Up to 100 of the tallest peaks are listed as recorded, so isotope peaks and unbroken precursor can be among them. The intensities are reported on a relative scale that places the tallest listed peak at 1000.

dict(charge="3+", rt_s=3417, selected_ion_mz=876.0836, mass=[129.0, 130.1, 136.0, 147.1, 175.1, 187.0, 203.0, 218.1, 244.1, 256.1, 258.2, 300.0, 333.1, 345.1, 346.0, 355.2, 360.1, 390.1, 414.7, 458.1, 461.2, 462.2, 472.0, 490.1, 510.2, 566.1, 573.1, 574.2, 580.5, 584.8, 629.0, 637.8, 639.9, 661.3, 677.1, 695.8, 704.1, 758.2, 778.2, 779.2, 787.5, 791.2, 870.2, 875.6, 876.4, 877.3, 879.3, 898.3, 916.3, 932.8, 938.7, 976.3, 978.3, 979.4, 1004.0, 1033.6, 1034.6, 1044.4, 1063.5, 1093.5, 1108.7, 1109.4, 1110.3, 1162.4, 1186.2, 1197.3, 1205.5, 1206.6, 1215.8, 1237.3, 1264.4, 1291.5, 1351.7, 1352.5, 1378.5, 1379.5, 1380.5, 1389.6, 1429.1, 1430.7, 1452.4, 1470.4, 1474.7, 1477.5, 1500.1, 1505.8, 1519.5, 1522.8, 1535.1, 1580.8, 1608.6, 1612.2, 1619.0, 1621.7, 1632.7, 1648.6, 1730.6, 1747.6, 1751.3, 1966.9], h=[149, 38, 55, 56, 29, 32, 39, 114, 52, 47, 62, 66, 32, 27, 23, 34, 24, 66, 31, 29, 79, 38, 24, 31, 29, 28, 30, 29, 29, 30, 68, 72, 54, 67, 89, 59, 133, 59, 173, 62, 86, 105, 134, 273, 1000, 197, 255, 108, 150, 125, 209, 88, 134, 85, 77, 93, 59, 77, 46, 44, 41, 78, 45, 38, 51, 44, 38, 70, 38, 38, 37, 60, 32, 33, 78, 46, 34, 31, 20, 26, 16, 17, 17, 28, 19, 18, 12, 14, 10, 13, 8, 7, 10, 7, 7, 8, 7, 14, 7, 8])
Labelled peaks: 147.1 [y1 +K]; 218.1 [y2 +A]; 333.1 [y3 +D]; 390.1 [y4 +G]; 461.2 [y5 +A]; 677.1 [y7 +CI]; 778.2 [y8 +T]; 879.3 [y9 +T]; 978.3 [y10 +V]; 1109.4 [y11 +M]; 1237.3 [y12 +Q]; 1352.5 [y13 +D]; 916.3 [b8]; 1044.4 [b9 +K]; 580.5 [b10^2 +D]; 637.8 [b11^2 +D]; 1389.6 [b12 +D]; 695.8 [b12^2]; 1648.6 [b14 +QM]; 1747.6 [b15 +V]; 129.0 [y1-18]; 300.0 [b3-18]; 898.3 [b8-18]; 1730.6 [b15-17]; 870.2 [precursor-18^3]; 779.2 [y8 M+1]; 979.4 [y10 M+1]; 1110.3 [y11 M+1]
Candidate sequences:
1) ESTITREVKDDDQMVTTCIAGDAK	high
Mods: none | Calculated mass: 2625.2262 Da | Intensity explained: 34% | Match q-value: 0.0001 | Protein: MGC82636 protein (MGC82636, Q6GPT0) | Organism: Xenopus laevis | Precursor neutral mass: 2625.229 Da | Order taken from the database: E1-V8, C18-I19

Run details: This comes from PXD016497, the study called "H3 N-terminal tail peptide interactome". The sample is from Xenopus laevis. Sample conditions: material: egg extract; extract: biotinylated H3.3 N-terminal tail peptide pull-down, streptavidin beads. Protease for the digest: trypsin. For these measurements the instrument was Orbitrap Fusion and fragmentation was done by HCD. Expect fragment mass errors of up to 0.5 m/z.